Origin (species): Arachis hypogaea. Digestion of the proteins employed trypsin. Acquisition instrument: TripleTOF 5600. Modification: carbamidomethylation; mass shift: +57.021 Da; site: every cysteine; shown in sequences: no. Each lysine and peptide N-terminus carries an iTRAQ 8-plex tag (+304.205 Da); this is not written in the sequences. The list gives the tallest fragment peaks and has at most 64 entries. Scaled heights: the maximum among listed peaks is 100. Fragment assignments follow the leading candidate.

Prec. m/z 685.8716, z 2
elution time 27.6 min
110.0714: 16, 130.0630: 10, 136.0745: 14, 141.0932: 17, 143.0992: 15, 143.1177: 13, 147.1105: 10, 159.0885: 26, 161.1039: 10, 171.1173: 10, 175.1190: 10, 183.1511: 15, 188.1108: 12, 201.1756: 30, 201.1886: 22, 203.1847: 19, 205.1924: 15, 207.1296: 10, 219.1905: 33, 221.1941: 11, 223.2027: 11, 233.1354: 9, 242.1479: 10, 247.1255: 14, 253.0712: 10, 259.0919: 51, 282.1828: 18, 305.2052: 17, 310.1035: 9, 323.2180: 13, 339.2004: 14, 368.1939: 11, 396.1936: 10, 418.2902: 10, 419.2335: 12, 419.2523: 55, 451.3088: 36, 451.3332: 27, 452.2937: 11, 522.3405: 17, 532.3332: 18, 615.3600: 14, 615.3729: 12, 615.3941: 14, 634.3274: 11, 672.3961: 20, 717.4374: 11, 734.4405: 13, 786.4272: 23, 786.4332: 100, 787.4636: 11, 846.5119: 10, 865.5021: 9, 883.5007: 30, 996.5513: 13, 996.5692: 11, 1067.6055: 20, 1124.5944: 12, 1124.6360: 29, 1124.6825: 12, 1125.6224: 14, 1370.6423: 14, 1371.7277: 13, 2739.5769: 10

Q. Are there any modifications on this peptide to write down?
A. No modifications to list.

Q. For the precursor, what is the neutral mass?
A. 1369.729 Da, i.e. (m/z − 1.00728) × 2.

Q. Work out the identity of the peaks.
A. 786.4332 [b5] | 419.2523 [b1] | 1124.6360 [b9] | 1067.6055 [b8] | 672.3961 [b4] | 339.2004 [internal PLAG] | 247.1255 [y2] | 615.3729 [b3] | 996.5692 [b7] | 242.1479 [internal LAG]

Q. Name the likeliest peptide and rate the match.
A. {"NPVGNPLAGID": "99%"}